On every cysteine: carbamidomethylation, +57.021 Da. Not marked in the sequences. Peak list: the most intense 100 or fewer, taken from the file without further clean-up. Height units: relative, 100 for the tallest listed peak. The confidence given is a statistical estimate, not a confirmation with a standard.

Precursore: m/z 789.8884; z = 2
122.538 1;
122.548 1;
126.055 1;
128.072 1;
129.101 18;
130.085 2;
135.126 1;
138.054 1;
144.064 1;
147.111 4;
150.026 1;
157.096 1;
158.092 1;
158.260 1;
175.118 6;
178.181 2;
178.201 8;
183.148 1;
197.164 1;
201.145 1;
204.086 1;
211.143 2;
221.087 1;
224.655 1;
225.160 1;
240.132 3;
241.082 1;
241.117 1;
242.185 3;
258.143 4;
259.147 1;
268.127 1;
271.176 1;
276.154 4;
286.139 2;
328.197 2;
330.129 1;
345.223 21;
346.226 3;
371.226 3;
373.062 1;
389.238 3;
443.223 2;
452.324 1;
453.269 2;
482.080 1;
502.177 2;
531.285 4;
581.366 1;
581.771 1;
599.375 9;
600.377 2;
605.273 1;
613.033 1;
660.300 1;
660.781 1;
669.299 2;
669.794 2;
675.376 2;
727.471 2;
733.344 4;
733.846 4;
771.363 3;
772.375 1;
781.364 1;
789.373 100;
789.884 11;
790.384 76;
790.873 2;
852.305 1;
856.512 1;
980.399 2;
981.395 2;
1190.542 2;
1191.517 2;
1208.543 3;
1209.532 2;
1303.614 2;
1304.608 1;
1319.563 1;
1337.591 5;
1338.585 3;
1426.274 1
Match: KELWIAECCIEK
Confidence: moderate, 65%
Neutral mass: 1577.762 Da
Interpreted peaks:
129.101	y1-H2O
130.085	y1-NH3
147.111	y1
240.132	b2-H2O
241.117	b2-NH3
258.143	b2
259.147	b2 13C
276.154	y2
371.226	b3
389.238	y3
781.364	precursor-NH3++
789.884	precursor++
1190.542	b9
1191.517	y9-NH3
1208.543	y9
1303.614	b10
1304.608	b10 13C

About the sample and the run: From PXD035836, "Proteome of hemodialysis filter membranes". The sample is from Homo sapiens. Experimental condition: material: hemodialysis membrane eluate; clinical group: end stage renal disease; treatment: hemodialysis; extract: chaotropic buffer elution; method: Orbitrap Fusion Lumos. Enzymatic digestion was performed using trypsin. Fragmentation was carried out by HCD.